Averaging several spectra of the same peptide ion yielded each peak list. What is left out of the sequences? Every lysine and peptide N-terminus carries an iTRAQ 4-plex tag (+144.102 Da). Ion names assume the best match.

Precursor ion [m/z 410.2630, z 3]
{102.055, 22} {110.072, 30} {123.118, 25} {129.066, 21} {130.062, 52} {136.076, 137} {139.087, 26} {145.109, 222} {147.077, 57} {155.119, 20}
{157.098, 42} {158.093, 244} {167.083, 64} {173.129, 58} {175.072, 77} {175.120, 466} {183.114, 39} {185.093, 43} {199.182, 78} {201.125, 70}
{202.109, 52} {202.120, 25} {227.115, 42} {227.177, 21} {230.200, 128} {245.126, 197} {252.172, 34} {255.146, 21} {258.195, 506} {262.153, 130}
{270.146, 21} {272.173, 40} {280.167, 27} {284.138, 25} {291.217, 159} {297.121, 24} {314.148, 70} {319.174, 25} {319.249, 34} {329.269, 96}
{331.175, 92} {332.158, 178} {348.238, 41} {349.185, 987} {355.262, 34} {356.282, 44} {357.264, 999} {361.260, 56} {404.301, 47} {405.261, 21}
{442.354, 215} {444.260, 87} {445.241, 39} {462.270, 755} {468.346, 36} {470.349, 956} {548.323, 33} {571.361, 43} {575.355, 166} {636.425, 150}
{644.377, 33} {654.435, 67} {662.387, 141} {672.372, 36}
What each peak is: y1 = 175.12 | y2 = 262.15 | y3 = 349.19 | y4 = 462.27 | y5 = 575.36 | y6 = 662.39 | b1 = 258.20 | b2 = 357.26 | b3 = 470.35 | b5 = 654.44 | y1-NH3 = 158.09 | y2-NH3 = 245.13 | y3-H2O = 331.18 | y3-NH3 = 332.16 | y4-H2O = 444.26 | y4-NH3 = 445.24 | y6-H2O = 644.38 | b5-H2O = 636.43 | a1 = 230.20 | a2 = 329.27 | a3 = 442.35 | SS-CO internal = 147.08 | PS-CO internal = 157.10 | PS-H2O internal = 167.08 | SL-CO internal = 173.13 | SS internal = 175.07 | SL-H2O internal = 183.11 | PS internal = 185.09 | LI-CO internal = 199.18 | SL internal = 201.13 | LI internal = 227.18 | intact tag = 145.11
Putative peptide: LVLPSLISSR
Conf.: 0.99
PTMs: only the fixed ones; Chemical formula: C53[13C]3H101N14[15N]O15; Calculated mass: 1227.7673 Da; Cleavages seen: 9 of 9; Residues whose order the peaks leave open: none

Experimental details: The sample was obtained from Plasmodium falciparum. Dissociation method: HCD.